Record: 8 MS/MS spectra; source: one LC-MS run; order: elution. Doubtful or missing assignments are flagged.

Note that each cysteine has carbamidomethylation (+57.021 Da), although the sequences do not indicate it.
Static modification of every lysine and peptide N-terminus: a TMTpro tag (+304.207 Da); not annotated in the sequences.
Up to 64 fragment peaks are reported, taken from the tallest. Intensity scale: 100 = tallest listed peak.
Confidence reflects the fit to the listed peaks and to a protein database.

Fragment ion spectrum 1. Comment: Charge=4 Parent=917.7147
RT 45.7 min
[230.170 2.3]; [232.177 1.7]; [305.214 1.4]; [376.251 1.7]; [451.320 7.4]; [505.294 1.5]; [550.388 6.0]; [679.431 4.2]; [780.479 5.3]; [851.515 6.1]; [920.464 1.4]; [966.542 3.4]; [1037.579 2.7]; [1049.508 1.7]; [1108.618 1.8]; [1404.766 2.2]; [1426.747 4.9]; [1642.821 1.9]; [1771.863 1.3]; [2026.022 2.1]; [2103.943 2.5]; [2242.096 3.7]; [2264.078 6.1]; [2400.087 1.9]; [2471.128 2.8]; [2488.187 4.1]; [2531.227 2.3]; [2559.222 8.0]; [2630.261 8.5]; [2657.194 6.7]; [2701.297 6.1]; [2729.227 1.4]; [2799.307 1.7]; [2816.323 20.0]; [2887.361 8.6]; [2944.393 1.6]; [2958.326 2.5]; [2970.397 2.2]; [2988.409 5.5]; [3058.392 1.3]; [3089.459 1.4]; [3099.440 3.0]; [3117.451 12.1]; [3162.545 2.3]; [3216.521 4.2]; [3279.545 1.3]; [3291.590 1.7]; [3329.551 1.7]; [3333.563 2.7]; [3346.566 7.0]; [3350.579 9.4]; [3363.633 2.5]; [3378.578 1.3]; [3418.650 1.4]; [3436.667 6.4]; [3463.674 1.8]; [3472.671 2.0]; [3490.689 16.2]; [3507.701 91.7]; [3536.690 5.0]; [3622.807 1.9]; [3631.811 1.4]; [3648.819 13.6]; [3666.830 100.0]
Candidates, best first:
- AEGAGTEEEGTQKESEPQAAADATEVK + a sodium ion in place of a proton (+21.982 Da) (site open) | 40%
Annotated peaks:
305.214,cleaved tag
376.251,b1
451.320,y1
505.294,b2
550.388,y2
679.431,y3
780.479,y4
851.515,y5
920.464,b7
966.542,y6
1037.579,y7
1049.508,b8
1108.618,y8
1404.766,y11
1642.821,y13
1771.863,y14
2026.022,b14
2264.078,b16
2799.307,b22-H2O

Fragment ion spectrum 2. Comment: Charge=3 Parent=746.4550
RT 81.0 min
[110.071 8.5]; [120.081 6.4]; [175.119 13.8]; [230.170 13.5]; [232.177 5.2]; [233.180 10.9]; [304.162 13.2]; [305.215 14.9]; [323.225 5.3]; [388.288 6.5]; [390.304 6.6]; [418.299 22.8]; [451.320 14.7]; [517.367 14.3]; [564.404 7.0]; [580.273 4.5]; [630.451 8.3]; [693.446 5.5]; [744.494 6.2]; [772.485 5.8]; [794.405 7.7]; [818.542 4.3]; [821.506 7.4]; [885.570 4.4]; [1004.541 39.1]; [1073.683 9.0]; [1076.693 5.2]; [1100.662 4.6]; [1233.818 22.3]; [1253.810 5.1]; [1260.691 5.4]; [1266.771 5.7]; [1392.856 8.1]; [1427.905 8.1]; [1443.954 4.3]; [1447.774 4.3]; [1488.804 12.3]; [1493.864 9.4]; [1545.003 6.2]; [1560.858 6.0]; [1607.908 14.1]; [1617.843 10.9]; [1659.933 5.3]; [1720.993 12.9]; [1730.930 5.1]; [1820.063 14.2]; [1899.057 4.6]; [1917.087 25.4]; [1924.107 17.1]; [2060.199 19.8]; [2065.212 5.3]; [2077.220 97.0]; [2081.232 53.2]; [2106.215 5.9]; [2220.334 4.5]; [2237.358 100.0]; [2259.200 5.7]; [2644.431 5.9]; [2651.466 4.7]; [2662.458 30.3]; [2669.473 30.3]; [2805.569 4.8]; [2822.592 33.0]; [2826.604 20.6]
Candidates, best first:
- LVINGKPITIFQ[Deamidated]ER | 98%
Calculated mass: 2236.3440 Da | Intensity explained: 38%
Annotated peaks:
120.081,immonium F
175.119,y1
304.162,y2
305.215,cleaved tag
390.304,a1
418.299,b1
517.367,b2
580.273,y4
630.451,b3
744.494,b4
794.405,y6
1004.541,y8
1233.818,b6
1443.954,b8
1493.864,y10
1545.003,b9
1607.908,y11
1720.993,y12
1820.063,y13
2237.358,precursor

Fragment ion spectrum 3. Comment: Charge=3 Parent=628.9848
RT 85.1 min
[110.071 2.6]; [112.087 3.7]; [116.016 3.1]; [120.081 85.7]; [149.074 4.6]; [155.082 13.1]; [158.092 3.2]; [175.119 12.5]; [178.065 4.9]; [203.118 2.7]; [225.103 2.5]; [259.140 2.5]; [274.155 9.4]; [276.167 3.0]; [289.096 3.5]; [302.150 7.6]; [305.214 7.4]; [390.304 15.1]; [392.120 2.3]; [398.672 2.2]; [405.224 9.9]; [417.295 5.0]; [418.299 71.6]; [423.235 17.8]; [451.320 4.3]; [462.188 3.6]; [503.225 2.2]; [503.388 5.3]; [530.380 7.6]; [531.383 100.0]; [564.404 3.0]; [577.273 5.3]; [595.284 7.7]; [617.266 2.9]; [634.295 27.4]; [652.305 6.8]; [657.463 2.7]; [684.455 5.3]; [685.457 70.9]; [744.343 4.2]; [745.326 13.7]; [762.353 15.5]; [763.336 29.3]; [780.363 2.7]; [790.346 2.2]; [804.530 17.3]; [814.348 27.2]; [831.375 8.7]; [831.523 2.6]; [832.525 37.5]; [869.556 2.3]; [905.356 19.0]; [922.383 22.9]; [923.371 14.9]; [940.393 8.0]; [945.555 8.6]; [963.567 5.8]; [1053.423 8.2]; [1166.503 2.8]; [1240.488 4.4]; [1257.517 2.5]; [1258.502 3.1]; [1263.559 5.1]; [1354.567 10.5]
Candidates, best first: no peptide assigned

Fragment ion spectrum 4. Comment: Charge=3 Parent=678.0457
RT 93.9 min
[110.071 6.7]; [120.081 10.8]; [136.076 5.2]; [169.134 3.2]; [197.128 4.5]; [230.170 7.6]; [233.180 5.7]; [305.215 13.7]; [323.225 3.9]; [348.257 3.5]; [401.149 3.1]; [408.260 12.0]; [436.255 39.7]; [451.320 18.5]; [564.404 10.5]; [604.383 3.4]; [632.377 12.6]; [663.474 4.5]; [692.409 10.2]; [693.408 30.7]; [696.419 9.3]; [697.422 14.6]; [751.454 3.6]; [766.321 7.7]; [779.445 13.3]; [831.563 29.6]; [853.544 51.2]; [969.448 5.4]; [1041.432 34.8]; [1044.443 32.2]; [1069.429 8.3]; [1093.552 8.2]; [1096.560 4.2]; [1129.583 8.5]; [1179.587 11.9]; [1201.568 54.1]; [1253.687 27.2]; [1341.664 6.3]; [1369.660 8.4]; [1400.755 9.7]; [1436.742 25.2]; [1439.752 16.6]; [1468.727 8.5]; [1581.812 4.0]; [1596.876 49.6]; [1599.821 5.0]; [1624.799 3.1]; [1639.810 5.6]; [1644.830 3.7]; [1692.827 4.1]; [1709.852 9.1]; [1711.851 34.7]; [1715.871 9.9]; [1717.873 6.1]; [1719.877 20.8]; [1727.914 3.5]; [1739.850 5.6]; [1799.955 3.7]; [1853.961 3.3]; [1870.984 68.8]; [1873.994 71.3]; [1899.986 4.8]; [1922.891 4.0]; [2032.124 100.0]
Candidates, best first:
- MPVFPGMDPAVLK with a sodium ion in place of a proton (+21.982 Da); the site is not settled | 90%
Protein match: KIAA1671 homolog (Kiaa1671, A0A0G2JZ88)
Annotated peaks:
120.081,immonium F
305.215,cleaved tag
408.260,a1
436.255,b1
451.320,y1
564.404,y2
604.383,a3
632.377,b3
663.474,y3
751.454,a4
779.445,b4
831.563,y5
1201.568,b8
1253.687,y9
1341.664,a10
1369.660,b10
1400.755,y10
1468.727,b11
1581.812,b12
1596.876,y12
2032.124,precursor

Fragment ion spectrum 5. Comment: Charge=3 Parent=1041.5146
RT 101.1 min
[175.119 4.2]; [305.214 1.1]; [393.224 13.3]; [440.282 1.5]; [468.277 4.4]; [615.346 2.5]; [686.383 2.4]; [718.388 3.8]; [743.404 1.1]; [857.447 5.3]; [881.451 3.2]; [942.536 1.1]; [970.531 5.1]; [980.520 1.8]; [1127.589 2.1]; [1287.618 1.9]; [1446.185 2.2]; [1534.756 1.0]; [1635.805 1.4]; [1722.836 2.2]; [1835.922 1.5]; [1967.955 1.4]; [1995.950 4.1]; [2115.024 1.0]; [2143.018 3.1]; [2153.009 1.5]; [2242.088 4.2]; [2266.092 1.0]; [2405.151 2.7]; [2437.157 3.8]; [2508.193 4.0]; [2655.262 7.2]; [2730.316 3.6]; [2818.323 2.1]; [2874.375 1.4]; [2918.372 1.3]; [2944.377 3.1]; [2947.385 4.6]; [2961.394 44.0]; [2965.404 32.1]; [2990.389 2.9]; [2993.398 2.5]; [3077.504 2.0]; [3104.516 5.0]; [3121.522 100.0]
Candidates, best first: no reliable match

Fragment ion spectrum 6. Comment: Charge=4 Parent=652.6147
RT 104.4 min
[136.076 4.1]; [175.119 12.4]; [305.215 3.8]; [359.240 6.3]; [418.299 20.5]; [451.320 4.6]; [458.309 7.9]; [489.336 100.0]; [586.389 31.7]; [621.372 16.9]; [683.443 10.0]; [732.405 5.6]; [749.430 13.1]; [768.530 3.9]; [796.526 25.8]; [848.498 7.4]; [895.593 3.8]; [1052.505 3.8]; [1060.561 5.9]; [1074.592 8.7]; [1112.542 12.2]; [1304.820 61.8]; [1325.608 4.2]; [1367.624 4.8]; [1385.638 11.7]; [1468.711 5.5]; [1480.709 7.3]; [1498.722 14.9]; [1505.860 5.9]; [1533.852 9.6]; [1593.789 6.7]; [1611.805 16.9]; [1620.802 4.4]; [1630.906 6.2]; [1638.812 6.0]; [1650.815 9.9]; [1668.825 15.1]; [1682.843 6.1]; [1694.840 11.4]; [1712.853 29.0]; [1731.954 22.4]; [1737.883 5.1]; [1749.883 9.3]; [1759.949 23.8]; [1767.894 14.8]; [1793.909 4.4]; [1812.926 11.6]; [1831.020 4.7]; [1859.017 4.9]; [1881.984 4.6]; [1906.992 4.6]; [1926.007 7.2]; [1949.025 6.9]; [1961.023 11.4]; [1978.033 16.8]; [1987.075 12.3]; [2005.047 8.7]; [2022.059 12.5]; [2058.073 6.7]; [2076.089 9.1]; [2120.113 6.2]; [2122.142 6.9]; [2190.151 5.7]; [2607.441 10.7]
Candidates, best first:
- LAPPLVTLLSGEPEVQYVALR with a calcium ion in place of two protons (+37.947 Da) (unlocalised) | 90%
Protein match: AP-2 complex subunit beta (Ap2b1, P62944)
Annotated peaks:
136.076,immonium Y
175.119,y1
305.215,cleaved tag
359.240,y3
418.299,b1
458.309,y4
489.336,b2
586.389,b3
621.372,y5
683.443,b4
732.405,y6-NH3
749.430,y6
768.530,a5
796.526,b5
848.498,y7
895.593,b6
1074.592,y9
1367.624,y12-H2O
1385.638,y12
1480.709,y13-H2O
1498.722,y13
1505.860,a12
1533.852,b12
1593.789,y14-H2O
1611.805,y14
1630.906,b13
1694.840,y15-H2O
1712.853,y15
1731.954,a14
1759.949,b14
1793.909,y16-H2O
1831.020,a15
1859.017,b15
1906.992,y17-H2O
1987.075,b16
2005.047,y18-NH3
2022.059,y18
2190.151,y20
2607.441,precursor

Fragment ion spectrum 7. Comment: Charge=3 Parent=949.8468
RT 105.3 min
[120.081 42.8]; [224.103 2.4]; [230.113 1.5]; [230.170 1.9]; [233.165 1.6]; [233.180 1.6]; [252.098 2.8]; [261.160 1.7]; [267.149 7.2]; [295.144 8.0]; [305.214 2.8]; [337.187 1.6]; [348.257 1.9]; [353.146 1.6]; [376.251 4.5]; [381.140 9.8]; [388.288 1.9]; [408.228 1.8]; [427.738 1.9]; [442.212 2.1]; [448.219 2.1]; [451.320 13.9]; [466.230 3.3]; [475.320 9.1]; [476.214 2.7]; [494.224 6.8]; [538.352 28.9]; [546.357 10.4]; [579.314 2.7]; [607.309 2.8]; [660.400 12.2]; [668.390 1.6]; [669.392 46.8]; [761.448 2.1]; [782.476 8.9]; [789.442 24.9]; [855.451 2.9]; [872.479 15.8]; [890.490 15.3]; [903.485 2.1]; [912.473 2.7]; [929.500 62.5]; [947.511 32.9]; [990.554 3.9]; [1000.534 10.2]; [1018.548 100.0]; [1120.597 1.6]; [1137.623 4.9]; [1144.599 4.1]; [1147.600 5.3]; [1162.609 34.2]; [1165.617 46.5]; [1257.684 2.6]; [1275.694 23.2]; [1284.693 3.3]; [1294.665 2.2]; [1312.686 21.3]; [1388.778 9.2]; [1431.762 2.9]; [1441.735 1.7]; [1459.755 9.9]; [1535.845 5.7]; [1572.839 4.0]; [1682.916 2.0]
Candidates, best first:
- AVANETGAFFFLIN[Ammonia-loss]GPEIMSK | 70%
Annotated peaks:
120.081,immonium F
230.113,int. TGA
233.165,int. FL-CO
252.098,int. N[Ammonia-loss]GP
261.160,int. FL
267.149,int. FF-CO
295.144,int. FF
305.214,cleaved tag
348.257,a1
376.251,b1
381.140,int. N[Ammonia-loss]GPE
408.228,int. FFL
442.212,int. FFF
451.320,y1
475.320,b2
538.352,y2
546.357,b3
660.400,b4
669.392,y3
761.448,a5
782.476,y4
789.442,b5
872.479,b6-H2O
890.490,b6
929.500,b7-H2O
947.511,b7
990.554,y6-H2O
1000.534,b8-H2O
1018.548,b8
1137.623,a9
1144.599,y8-H2O
1147.600,b9-H2O
1162.609,y8
1165.617,b9
1257.684,y9-H2O
1275.694,y9
1284.693,a10
1294.665,b10-H2O
1312.686,b10
1388.778,y10
1431.762,a11
1441.735,b11-H2O
1459.755,b11
1535.845,y11
1572.839,b12
1682.916,y12

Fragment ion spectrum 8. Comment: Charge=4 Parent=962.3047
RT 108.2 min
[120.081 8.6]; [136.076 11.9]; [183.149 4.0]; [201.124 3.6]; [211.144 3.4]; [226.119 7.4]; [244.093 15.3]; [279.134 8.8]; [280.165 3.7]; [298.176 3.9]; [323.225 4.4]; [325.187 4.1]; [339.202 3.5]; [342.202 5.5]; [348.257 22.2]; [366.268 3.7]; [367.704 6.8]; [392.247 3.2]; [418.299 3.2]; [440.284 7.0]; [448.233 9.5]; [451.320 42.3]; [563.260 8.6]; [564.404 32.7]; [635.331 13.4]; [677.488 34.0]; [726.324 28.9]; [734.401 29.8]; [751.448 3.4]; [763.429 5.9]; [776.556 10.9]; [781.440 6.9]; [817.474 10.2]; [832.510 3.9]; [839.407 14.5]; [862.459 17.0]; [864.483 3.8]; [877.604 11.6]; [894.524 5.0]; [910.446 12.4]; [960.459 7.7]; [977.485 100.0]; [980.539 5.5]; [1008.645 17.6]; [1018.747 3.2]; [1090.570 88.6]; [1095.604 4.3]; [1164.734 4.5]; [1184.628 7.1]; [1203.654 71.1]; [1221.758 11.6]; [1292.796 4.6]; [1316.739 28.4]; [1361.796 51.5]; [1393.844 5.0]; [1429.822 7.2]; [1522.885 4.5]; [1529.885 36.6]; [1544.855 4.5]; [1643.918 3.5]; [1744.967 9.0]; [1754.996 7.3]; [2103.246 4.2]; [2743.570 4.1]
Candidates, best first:
- SENVQDLLLLDVTPLSLGIETAGGVMTPLIK picked at isotope +1 | 99%
Calculated mass: 3844.1768 Da | Intensity explained: 58% | Protein match: Heat shock-related 70 kDa protein 2 (Hspa2, P14659)
Annotated peaks:
183.149,int. PL-CO
201.124,int. VT
211.144,int. PL
244.093,int. EN
280.165,int. VTP-H2O
298.176,int. VTP
342.202,int. DLL
392.247,b1
451.320,y1
564.404,y2
635.331,b3
677.488,y3
734.401,b4
817.474,y13^2+
862.459,b5
960.459,b6-NH3
977.485,b6
1090.570,b7
1203.654,b8
1316.739,b9
1429.822,b10
1544.855,b11
1643.918,b12
1744.967,b13

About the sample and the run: This sample is of Rattus norvegicus origin. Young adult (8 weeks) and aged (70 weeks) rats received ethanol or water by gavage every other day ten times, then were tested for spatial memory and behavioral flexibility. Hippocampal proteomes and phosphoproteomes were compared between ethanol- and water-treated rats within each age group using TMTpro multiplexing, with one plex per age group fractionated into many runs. The sample: material: hippocampus; time: aged (70 weeks old at start); tmt mix: ethanol gavage and water gavage rats; fraction: 5. Protease: trypsin. Mass spectrometer: Q Exactive HF.